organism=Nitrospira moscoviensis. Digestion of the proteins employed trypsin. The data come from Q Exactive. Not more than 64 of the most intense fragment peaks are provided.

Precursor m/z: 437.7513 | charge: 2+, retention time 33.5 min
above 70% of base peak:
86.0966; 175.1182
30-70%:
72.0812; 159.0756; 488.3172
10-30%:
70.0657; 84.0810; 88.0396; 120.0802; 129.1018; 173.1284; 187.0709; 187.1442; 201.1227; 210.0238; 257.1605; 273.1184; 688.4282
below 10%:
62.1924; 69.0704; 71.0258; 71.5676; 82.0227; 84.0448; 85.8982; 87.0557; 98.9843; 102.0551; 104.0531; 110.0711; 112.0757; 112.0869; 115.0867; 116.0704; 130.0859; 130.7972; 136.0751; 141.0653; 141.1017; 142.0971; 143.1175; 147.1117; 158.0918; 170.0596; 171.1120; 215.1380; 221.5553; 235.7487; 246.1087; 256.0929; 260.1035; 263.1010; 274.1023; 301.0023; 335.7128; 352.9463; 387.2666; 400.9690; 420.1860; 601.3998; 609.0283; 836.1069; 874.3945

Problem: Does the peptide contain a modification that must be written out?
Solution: Negative.

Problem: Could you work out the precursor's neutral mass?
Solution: It is 873.488 Da, since (m/z − 1.00728) × 2 gives that value.

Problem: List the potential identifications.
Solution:
1. DASITIVR [99%]

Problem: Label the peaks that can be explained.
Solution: 72.0812 = imm V, 86.0966 = imm L/I, 88.0396 = a1, 112.0869 = imm R-NH3, 158.0918 = y1-NH3, 159.0756 = a2, 173.1284 = int. SI-CO, 175.1182 = y1, 187.0709 = b2, 187.1442 = int. IT-CO, 201.1227 = int. SI, 215.1380 = int. IT, 246.1087 = a3, 256.0929 = b3-H2O, 257.1605 = y2-NH3, 274.1023 = b3, 335.7128 = y6-H2O 2+, 387.2666 = y3, 488.3172 = y4, 601.3998 = y5, 688.4282 = y6